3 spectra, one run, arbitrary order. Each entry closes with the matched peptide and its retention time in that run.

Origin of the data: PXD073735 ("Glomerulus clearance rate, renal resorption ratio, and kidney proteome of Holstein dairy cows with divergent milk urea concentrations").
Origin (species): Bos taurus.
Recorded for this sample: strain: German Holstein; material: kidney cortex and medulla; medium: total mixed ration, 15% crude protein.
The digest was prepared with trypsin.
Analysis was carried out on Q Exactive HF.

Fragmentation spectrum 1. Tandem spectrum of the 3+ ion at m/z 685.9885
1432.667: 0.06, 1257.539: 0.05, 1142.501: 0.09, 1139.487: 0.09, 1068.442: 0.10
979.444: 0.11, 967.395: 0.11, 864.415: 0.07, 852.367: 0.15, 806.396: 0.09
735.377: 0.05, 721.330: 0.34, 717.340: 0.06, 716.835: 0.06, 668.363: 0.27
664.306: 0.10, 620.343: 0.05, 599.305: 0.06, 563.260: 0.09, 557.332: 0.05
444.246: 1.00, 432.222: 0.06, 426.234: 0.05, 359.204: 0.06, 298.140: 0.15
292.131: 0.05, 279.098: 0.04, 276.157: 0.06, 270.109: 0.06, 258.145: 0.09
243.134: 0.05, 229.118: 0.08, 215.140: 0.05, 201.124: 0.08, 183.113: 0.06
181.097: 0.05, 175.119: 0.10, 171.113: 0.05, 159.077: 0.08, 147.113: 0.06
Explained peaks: b2 (159.077); y1 (175.119); b3 (258.145); y3 (432.222); y4 (563.260); int. PTLATD (599.305); y5 (664.306); y13-H2O^2+ (716.835); y13-H2O^2+ isotope (717.340); y6 (721.330); y7 (852.367); y8 (967.395); y9 (1068.442); y10 (1139.487); y13-H2O (1432.667)
Likeliest peptide: SAVGYQPTLATDMGTMQER (confidence 0.99)
RT: 55.5 min

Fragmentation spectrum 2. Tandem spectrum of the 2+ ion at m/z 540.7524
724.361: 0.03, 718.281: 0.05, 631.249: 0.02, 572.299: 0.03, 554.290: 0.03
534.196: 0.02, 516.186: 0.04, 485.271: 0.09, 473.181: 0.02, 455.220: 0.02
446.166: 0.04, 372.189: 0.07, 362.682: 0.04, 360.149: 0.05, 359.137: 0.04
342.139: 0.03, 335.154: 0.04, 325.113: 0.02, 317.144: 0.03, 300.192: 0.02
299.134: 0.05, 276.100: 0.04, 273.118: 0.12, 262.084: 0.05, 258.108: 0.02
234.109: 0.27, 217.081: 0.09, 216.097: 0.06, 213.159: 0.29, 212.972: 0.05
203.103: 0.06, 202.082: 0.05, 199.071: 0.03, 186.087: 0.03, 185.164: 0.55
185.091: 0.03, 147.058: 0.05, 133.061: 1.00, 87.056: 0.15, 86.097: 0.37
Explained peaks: imm L/I (86.097); imm N (87.056); y1 (133.061); int. TT-H2O (185.091); a2 (185.164); int. NA (186.087); int. SN (202.082); int. TT (203.103); b2 (213.159); y2-H2O (216.097); y2-NH3 (217.081); y2 (234.109); int. SC[Propionamide] (262.084); int. SNA (273.118); int. C[Propionamide]T (276.100); b3 (300.192); y3-H2O (317.144); y3 (335.154); int. SNAS (360.149); int. VSNA (372.189); b5 (485.271); b6-H2O (554.290); b6 (572.299)
Likeliest peptide: IVSNASC[Propionamide]TTN (confidence 0.99)
RT: 16.9 min

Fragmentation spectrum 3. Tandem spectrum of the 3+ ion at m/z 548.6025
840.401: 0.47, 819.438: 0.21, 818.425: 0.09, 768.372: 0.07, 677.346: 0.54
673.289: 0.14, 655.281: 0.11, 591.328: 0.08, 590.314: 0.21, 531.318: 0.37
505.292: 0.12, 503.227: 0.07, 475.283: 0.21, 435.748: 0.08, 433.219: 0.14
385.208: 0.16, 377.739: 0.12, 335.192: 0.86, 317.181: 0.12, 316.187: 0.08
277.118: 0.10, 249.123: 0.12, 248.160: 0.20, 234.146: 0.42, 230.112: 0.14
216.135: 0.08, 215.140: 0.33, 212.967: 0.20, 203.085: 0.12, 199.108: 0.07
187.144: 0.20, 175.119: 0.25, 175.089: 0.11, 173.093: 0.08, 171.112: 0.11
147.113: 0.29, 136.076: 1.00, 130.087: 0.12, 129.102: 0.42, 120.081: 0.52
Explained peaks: y1-H2O (129.102); y1-NH3 (130.087); imm Y (136.076); y1 (147.113); a2 (175.089); b2 (203.085); y2 (248.160); y4 (475.283); b5 (503.227); y5 (590.314); y6 (677.346); y7 (840.401)
Likeliest peptide: MATQASTLYSN[Deamidated]NITK (confidence 0.90) / MATQASTLYSNN[Deamidated]ITK (confidence 0.05)
The peaks do not settle the modification site.
RT: 42.1 min